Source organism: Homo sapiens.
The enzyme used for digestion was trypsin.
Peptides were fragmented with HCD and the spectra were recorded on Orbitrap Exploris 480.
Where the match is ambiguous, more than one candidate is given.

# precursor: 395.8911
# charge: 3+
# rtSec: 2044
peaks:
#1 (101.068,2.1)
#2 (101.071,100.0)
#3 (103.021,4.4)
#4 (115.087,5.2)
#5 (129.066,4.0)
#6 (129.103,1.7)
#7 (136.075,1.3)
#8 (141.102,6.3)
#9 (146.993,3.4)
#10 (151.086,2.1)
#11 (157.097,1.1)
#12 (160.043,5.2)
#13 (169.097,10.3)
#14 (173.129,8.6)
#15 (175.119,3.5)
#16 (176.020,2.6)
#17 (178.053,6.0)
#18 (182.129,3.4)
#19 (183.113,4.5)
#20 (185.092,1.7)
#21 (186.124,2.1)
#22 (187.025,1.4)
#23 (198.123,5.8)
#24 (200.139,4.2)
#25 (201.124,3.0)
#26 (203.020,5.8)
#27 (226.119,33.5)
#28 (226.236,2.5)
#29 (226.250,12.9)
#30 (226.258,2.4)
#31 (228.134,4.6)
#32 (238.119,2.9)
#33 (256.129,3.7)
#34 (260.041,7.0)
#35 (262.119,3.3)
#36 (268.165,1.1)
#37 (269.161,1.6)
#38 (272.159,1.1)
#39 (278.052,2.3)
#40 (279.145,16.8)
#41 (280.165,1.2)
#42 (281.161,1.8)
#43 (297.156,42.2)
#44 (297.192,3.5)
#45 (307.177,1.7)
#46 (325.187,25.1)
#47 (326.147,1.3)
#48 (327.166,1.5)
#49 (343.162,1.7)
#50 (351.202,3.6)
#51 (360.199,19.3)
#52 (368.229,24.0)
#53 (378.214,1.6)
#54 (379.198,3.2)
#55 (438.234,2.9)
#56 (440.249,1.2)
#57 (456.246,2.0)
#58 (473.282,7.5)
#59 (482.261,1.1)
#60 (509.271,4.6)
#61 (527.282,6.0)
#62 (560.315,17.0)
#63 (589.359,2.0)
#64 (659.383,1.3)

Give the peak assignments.
175.119  y1 +R
360.199  y3 +GQ
473.282  y4 +L
560.315  y5 +S
659.383  y6 +V
185.092  b2 +SP
256.129  b3 +A
343.162  b4 +S
456.246  b5 +L
527.282  b6 +A
238.119  b3-H2O
438.234  b5-H2O
509.271  b6-H2O
157.097  a2
228.134  a3
101.071  Imm-Q

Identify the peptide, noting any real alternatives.
#1 SPASLAVSLGQR - 0.99

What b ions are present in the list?
b2, b3, b4, b5 and b6.

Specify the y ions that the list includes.
y1, y3, y4, y5 and y6.